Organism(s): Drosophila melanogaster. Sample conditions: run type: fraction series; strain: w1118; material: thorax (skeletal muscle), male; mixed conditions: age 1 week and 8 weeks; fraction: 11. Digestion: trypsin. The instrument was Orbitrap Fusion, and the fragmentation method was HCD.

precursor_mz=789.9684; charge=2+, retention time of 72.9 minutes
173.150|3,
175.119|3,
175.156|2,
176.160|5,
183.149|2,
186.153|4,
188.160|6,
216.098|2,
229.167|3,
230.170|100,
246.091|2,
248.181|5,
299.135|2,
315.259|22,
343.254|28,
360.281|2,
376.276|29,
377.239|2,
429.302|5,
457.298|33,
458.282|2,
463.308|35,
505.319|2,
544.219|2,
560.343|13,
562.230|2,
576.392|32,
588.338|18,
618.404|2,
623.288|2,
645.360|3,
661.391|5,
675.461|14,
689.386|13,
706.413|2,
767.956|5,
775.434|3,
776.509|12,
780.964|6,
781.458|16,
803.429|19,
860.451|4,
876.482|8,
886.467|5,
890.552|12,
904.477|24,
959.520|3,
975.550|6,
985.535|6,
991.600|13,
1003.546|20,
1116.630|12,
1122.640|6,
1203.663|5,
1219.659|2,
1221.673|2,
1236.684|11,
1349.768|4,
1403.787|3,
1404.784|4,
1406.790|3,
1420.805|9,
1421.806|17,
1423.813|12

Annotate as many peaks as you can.
y1 at 376.28, y2 at 463.31, y3 at 576.39, y4 at 675.46, y5 at 776.51, y6 at 890.55, y7 at 991.60, y8 at 1122.64, y9 at 1236.68, b1 at 343.25, b2 at 457.30, b3 at 588.34, b4 at 689.39, b5 at 803.43, b6 at 904.48, b7 at 1003.55, b8 at 1116.63, b9 at 1203.66, y9-NH3 at 1219.66, b6-H2O at 886.47, b7-H2O at 985.54, a1 at 315.26, a2 at 429.30, a3 at 560.34, a4 at 661.39, a5 at 775.43, a6 at 876.48, a7 at 975.55, precursor-H2O 2+ at 780.96, precursor-NH3 2+ at 781.46, internal-TN at 216.10, internal-NM at 246.09, cleaved tag at 230.17

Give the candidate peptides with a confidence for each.
[TMT6plex]-LNMTNTVLSK[TMT6plex] - confident

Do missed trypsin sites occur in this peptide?
None were missed.

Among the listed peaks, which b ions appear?
b1, b2, b3, b4, b5, b6, b7, b8 and b9.

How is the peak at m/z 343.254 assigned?
m/z 343.254 represents b1, namely the first residue (L), charge 1+.

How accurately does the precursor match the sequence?
The deviation from the calculated m/z of 789.9681 is +0.4 ppm.